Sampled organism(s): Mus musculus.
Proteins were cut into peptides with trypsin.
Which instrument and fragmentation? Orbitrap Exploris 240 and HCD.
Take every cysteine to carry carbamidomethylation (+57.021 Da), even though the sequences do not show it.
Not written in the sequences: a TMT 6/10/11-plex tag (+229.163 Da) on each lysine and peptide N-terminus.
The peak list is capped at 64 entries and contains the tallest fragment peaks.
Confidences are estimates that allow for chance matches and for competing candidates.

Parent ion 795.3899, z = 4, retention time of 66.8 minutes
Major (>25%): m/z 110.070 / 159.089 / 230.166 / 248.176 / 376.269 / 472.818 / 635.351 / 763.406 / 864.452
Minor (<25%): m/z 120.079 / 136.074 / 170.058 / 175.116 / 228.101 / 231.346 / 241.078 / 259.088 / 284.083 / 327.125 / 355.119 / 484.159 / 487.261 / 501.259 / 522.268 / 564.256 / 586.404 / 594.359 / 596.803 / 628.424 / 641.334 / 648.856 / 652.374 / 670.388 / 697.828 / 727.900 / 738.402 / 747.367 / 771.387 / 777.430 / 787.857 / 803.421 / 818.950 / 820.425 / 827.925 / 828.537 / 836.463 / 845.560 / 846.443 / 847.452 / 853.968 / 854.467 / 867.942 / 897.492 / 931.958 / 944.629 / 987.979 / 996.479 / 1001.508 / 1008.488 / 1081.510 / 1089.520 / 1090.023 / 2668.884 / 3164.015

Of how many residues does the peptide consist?
21 residues in total.

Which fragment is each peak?
y1+ +K 376.269
y5+ 845.560
y6+ +V 944.629
y6++ 472.818
y8++ +QD 594.359
y10++ +CQ 738.402
y13++ +EEE 931.958
y14++ +E 996.479
y15++ +W 1089.520
b2+ +EY 522.268
b3+ +L 635.351
b4+ +Q 763.406
b5+ +T 864.452
b6+ +H 1001.508
b6++ 501.259
b10++ 787.857
y3-NH3+ 628.424
y5-NH3+ 828.537
b5-H2O+ 846.443
a5+ 836.463
internal-EE-H2O 241.078
internal-EE 259.088
immonium H 110.070
immonium Y 136.074
immonium W 159.089
tag ion 230.166
y15++ 13C 1090.023

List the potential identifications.
1. EYLQTHWEEEECQQDVSLLRK [0.99]